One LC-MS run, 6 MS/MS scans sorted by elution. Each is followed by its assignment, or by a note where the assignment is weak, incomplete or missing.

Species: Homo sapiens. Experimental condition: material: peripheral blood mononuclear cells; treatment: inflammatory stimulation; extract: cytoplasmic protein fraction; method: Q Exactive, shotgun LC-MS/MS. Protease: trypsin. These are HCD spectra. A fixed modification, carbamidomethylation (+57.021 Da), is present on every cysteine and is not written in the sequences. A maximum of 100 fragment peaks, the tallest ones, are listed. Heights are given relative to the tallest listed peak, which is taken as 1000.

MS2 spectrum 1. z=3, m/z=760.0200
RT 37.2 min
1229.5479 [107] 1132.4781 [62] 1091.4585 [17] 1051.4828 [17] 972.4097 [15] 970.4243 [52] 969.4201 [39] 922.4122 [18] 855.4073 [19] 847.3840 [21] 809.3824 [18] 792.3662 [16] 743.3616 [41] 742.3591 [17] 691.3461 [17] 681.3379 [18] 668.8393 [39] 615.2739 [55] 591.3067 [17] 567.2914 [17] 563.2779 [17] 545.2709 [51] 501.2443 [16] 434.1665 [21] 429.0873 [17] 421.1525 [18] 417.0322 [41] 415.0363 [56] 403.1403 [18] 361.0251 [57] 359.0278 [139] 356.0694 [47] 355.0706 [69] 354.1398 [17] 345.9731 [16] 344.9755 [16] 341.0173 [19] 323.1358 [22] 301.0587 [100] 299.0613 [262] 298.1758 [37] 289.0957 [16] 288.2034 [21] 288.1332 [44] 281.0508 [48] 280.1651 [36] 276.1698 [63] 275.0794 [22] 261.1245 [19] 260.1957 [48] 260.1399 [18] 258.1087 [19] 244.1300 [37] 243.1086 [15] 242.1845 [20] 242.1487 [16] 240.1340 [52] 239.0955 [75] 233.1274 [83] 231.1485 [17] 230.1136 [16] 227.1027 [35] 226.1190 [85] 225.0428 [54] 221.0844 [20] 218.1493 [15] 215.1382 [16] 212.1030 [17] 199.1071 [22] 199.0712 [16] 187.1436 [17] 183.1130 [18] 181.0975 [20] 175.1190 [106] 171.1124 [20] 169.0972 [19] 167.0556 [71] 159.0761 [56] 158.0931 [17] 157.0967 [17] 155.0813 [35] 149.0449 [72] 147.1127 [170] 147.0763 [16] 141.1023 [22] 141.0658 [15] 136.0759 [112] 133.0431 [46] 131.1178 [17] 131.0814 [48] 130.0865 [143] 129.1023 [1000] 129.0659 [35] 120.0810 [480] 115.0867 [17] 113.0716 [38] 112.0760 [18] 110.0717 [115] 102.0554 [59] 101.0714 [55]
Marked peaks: y(1) +K at 147.11 | y(2) +L at 260.20 | y(4) +CF at 567.29 | y(5) +N at 681.34 | y(6) +Q at 809.38 | y(7) +C at 969.42 | y(8) +Y at 1132.48 | y(9) +P at 1229.55 | y(9)++ at 615.27 | y(14)++ at 922.41 | b(2) +GT at 159.08 | b(5) +FKE at 563.28 | b(6) +Q at 691.35 | y(1)-H2O at 129.10 | y(1)-NH3 at 130.09 | y(2)-H2O at 242.18 | y(6)-NH3 at 792.37 | y(16)-NH3++ at 1051.48 | b(2)-H2O at 141.07 | b(3)-H2O at 288.13 | b(5)-H2O at 545.27 | b(14)-NH3++ at 847.38 | a(2) at 131.08 | internal-CQN at 403.14 | internal-PYC at 421.15 | imm(Q) at 101.07 | imm(E) at 102.06 | imm(F) at 120.08 | imm(C(cam)) at 133.04 | imm(Y) at 136.08 | y(7) 13C at 970.42
Candidate: GTFKEQNDKPYCQNCFLK with an M+1 precursor
Probability correct: 90%
Other possibilities: none
Modified residues: only the fixed ones; Measured neutral mass: 2277.038 Da (M+1 peak)

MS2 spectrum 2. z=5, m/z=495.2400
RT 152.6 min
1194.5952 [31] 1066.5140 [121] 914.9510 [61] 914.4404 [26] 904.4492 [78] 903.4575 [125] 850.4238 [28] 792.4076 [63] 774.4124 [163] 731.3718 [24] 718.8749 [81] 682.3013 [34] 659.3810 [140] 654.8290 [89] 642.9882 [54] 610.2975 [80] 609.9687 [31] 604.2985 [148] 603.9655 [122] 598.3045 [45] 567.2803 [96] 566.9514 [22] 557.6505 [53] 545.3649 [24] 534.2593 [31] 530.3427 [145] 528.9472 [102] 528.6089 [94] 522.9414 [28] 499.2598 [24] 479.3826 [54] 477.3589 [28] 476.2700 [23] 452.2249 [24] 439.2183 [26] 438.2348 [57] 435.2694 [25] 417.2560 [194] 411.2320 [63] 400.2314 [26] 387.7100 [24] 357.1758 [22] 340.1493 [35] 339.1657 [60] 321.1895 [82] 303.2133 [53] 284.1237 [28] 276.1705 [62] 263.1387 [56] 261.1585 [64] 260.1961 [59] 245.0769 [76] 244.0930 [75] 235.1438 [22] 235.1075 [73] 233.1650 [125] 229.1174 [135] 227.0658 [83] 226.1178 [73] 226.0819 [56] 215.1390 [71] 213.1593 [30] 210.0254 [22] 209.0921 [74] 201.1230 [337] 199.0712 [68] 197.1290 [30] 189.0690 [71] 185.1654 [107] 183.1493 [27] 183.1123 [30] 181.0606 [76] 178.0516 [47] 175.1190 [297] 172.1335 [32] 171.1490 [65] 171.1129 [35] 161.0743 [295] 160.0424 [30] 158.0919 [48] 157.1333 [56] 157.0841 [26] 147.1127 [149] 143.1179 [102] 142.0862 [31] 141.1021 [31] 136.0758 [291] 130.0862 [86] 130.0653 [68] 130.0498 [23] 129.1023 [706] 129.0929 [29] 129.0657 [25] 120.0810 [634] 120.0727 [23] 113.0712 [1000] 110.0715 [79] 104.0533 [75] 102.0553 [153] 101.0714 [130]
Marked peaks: y(1) +R at 175.12 | y(2) +K at 303.21 | y(3) +N at 417.26 | y(4) +I at 530.34 | y(5) +E at 659.38 | y(6) +D at 774.41 | y(6)++ at 387.71 | y(7) +E at 903.46 | y(7)++ at 452.22 | y(8) +Y at 1066.51 | y(9) +K at 1194.60 | y(10)++ +N at 654.83 | y(11)++ +K at 718.87 | y(12)++ +F at 792.41 | y(12)+++ at 528.61 | y(13)+++ +D at 566.95 | y(14)++ +E at 914.44 | y(14)+++ at 609.97 | y(15)+++ +V at 642.99 | b(2) +GM at 189.07 | y(1)-NH3 at 158.09 | y(3)-NH3 at 400.23 | y(5)-H2O++ at 321.19 | a(2) at 161.07 | internal-EIN-H2O at 339.17 | internal-EIN at 357.18 | imm(E) at 102.06 | imm(M) at 104.05 | imm(F) at 120.08 | imm(Y) at 136.08 | y(12)+++ 13C at 528.95
Candidate: GMQ(+0.98)DLVEDFKNKYEDEINKR
Probability correct: 90%
Other possibilities: GMQDLVEDFKNKYEDEINKR with an M+1 precursor, 10%
A deamidated peptide is hard to tell from a heavier isotope of the unmodified one.
Modified residues: deamidation on Q3; Measured neutral mass: 2471.164 Da

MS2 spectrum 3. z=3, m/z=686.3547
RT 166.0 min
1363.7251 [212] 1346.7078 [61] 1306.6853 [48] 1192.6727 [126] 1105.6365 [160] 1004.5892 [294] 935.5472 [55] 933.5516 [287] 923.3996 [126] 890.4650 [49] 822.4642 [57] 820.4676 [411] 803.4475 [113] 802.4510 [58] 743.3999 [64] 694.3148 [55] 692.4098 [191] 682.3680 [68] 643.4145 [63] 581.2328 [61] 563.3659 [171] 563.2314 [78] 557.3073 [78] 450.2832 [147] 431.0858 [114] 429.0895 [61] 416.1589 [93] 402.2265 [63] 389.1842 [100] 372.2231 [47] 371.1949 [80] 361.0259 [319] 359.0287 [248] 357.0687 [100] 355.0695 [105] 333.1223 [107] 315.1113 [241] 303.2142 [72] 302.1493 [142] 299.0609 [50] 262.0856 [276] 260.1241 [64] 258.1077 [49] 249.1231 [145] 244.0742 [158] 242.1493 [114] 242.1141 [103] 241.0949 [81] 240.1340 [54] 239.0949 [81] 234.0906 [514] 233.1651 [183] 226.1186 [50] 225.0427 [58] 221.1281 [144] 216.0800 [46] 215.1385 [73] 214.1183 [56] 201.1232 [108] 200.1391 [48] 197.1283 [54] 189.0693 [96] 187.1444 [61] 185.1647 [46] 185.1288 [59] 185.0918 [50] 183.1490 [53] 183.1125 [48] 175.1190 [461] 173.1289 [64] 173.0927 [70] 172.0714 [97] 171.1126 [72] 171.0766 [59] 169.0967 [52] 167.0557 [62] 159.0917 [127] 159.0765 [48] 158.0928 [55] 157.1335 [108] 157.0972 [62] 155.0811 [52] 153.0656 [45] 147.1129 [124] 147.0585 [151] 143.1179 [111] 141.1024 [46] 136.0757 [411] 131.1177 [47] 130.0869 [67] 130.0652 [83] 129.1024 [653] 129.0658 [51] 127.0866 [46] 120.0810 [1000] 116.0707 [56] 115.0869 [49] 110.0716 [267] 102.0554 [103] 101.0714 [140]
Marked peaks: y(1) +R at 175.12 | y(2) +K at 303.21 | y(3) +F at 450.28 | y(4) +L at 563.37 | y(5) +E at 692.41 | y(6) +Q at 820.47 | y(7) +I at 933.55 | y(8) +A at 1004.59 | y(9) +T at 1105.64 | y(10) +S at 1192.67 | y(12) +GN at 1363.73 | y(12)++ at 682.37 | b(2) +(+43.01)-MS at 262.09 | b(3) +A at 333.12 | b(5) +TF at 581.23 | y(1)-NH3 at 158.09 | y(6)-H2O at 802.45 | y(6)-NH3 at 803.45 | y(6)-NH3++ at 402.23 | y(12)-NH3 at 1346.71 | b(2)-H2O at 244.07 | b(3)-H2O at 315.11 | b(4)-H2O at 416.16 | b(5)-H2O at 563.23 | a(1) at 147.06 | a(2) at 234.09 | internal-IG-CO at 143.12 | internal-AT-H2O at 155.08 | internal-AI-CO at 157.13 | internal-SA at 159.08 | internal-IG at 171.11 | internal-GN at 172.07 | internal-AT at 173.09 | internal-AI at 185.13 | internal-TF-CO at 221.13 | internal-SAT-H2O at 242.11 | internal-IQ at 242.15 | internal-TF at 249.12 | internal-QE at 258.11 | internal-SAT at 260.12 | internal-IQE at 371.19 | imm(Q) at 101.07 | imm(E) at 102.06 | imm(F) at 120.08
Candidate: (+43.01)-MSATFIGNSTAIQELFKR
Probability correct: 99%
Other possibilities: none
Modified residues: carbamylation on the N-terminus; Measured neutral mass: 2056.042 Da

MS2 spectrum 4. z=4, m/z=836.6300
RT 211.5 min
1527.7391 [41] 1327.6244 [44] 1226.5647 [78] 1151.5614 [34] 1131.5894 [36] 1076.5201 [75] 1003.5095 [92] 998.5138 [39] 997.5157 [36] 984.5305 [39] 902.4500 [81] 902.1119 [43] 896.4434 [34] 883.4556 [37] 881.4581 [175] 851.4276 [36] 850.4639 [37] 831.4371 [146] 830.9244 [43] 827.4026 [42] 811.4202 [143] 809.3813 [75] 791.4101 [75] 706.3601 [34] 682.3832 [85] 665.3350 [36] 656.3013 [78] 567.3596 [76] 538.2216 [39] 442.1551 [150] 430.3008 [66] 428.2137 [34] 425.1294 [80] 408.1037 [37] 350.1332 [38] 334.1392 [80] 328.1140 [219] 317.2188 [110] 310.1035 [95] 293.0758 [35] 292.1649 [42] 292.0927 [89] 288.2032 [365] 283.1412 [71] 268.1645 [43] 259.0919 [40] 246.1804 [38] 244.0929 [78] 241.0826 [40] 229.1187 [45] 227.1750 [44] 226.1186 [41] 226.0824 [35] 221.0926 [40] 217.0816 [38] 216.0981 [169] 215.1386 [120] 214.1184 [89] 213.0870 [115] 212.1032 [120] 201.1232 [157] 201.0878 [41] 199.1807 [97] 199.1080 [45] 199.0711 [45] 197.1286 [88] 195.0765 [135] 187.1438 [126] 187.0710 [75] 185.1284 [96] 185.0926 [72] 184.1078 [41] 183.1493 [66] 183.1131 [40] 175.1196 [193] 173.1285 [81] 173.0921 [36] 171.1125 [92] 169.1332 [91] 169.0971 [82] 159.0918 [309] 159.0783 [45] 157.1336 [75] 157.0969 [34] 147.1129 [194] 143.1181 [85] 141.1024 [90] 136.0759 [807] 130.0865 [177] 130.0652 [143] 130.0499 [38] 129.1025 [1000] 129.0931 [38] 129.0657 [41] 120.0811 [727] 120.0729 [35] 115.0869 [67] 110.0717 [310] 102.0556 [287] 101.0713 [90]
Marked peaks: y(1) +K at 147.11 | y(2) +V at 246.18 | y(3) +A at 317.22 | y(4) +L at 430.30 | y(5) +H at 567.36 | y(6) +D at 682.38 | y(7) +E at 811.42 | y(8) +W at 997.52 | y(10) +ND at 1226.56 | y(11) +T at 1327.62 | y(13) +SL at 1527.74 | y(18)++ at 1076.52 | b(2) +NP at 212.10 | b(4) +DD at 442.16 | b(6) +IT at 656.30 | y(1)-H2O at 129.10 | y(1)-NH3 at 130.09 | b(2)-NH3 at 195.08 | b(3)-NH3 at 310.10 | b(4)-NH3 at 425.13 | b(5)-NH3 at 538.22 | a(2) at 184.11 | internal-PDD at 328.11 | internal-GEF at 334.14 | internal-EYG at 350.13 | imm(E) at 102.06 | imm(H) at 110.07 | imm(F) at 120.08 | imm(Y) at 136.08 | imm(W) at 159.09 | y(8) 13C at 998.51
Candidate: NPDDITN(+0.98)EEYGEFYKSLTNDWEDHLAVK
Probability correct: 75%
Other possibilities: NPDDITNEEYGEFYKSLTNDWEDHLAVK with an M+1 precursor, 20%
A deamidated peptide is hard to tell from a heavier isotope of the unmodified one.
Measured neutral mass: 3342.491 Da

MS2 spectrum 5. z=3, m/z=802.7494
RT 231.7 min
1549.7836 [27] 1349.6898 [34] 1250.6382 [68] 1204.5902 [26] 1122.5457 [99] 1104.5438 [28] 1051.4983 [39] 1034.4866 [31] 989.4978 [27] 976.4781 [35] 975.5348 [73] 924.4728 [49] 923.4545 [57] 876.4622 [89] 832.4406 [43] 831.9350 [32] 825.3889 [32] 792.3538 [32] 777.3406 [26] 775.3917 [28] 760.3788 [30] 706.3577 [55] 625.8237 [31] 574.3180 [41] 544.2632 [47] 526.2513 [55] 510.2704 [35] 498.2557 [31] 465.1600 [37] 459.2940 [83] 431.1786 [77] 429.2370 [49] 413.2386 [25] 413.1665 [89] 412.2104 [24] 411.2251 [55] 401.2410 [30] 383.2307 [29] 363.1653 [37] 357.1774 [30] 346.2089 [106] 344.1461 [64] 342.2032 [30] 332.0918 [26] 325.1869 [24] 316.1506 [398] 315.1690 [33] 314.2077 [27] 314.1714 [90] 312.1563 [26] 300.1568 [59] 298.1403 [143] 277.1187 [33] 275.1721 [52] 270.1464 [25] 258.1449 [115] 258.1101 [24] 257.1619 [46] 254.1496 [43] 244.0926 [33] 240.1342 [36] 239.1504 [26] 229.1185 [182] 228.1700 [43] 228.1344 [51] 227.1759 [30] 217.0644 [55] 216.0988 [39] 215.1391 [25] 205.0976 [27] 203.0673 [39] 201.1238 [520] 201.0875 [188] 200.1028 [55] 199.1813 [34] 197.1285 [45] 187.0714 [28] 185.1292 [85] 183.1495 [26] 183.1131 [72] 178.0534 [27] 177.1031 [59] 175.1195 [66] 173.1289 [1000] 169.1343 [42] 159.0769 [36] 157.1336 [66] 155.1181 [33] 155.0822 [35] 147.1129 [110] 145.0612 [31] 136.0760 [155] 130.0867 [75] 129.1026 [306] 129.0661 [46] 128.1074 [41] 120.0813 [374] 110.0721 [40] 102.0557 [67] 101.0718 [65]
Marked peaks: y(1) +R at 175.12 | y(11) at 1349.69 | y(13) +AE at 1549.78 | y(13)++ at 775.39 | y(14)++ +I at 831.94 | y(17)++ +DSI at 989.50 | b(2) +SL at 201.12 | b(3) +D at 316.15 | b(4) +L at 429.24 | b(5) +D at 544.26 | b(2)-H2O at 183.11 | b(3)-H2O at 298.14 | b(4)-H2O at 411.23 | b(5)-H2O at 526.25 | a(2) at 173.13 | a(4) at 401.24 | internal-AEV at 300.16 | internal-IAE at 314.17 | internal-SII at 314.21 | internal-LDL at 342.20 | internal-DLD at 344.15 | internal-AQY at 363.17 | internal-IAEV at 413.24 | internal-DLDS at 431.18 | imm(Q) at 101.07 | imm(E) at 102.06 | imm(Y) at 136.08 | y(14)++ 13C at 832.44
Candidate: SLDLDSIIAEVRAQYEDIAQ(+0.98)R
Probability correct: 55%
Other possibilities: SLDLDSIIAEVRAQ(+0.98)YEDIAQR, 35%
Positional isomers that this scan does not fully resolve.
Measured neutral mass: 2405.226 Da

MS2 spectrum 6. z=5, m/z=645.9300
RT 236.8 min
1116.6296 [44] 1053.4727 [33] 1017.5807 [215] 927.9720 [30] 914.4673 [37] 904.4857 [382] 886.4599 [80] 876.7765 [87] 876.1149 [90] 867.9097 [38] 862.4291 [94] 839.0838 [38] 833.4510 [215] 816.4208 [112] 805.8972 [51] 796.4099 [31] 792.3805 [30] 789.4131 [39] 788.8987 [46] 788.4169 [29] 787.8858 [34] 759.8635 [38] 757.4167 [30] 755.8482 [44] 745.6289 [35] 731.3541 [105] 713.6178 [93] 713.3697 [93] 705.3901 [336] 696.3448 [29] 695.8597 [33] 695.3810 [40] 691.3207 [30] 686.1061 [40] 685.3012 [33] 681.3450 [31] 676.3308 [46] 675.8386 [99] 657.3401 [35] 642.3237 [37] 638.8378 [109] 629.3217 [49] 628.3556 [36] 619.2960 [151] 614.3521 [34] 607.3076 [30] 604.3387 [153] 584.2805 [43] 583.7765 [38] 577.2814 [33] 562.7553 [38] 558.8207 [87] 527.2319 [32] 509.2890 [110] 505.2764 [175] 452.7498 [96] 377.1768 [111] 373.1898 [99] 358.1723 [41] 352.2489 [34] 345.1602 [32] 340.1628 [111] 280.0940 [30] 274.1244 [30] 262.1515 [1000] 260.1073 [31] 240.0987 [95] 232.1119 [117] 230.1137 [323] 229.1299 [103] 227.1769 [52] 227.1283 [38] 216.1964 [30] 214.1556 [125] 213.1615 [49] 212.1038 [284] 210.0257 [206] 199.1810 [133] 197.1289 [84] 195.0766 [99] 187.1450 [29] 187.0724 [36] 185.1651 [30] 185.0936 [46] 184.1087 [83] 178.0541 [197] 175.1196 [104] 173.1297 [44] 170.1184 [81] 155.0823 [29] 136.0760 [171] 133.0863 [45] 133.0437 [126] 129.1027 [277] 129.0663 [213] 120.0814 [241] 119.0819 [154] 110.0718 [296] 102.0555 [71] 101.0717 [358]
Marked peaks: y(1) +R at 175.12 | y(2) +S at 262.15 | y(3) +D at 377.18 | y(4) +K at 505.28 | y(5) +V at 604.34 | y(6) +T at 705.39 | y(7) +Q at 833.45 | y(8) +A at 904.49 | y(8)++ at 452.75 | y(9) +L at 1017.58 | y(9)++ at 509.29 | y(10) +V at 1116.63 | y(10)++ at 558.82 | y(11)++ +C at 638.84 | y(12)++ +L at 695.38 | y(14)++ +DA at 788.42 | y(23)+++ at 876.11 | b(2) +GA at 129.07 | b(3) +T at 230.11 | b(4) +Q at 358.17 | y(7)-NH3 at 816.42 | b(3)-H2O at 212.10 | b(4)-H2O at 340.16 | a(2) at 101.07 | prec-H2O^5 at 642.32 | internal-VL-CO at 185.17 | internal-DA at 187.07 | internal-IL-CO at 199.18 | internal-VL at 213.16 | internal-IL at 227.18 | internal-CV-CO at 232.11 | internal-CV at 260.11 | internal-LC at 274.12 | internal-ALC at 345.16 | internal-LCV at 373.19 | imm(E) at 102.06 | imm(H) at 110.07 | imm(C(cam)) at 133.04
Candidate: GATQQ(+0.98)ILDEAERSLHDALCVLAQTVKDSR
Probability correct: 65%
Other possibilities: GATQQILDEAERSLHDALCVLAQTVKDSR with an M+1 precursor, 30%
A deamidated peptide is hard to tell from a heavier isotope of the unmodified one.
Measured neutral mass: 3224.614 Da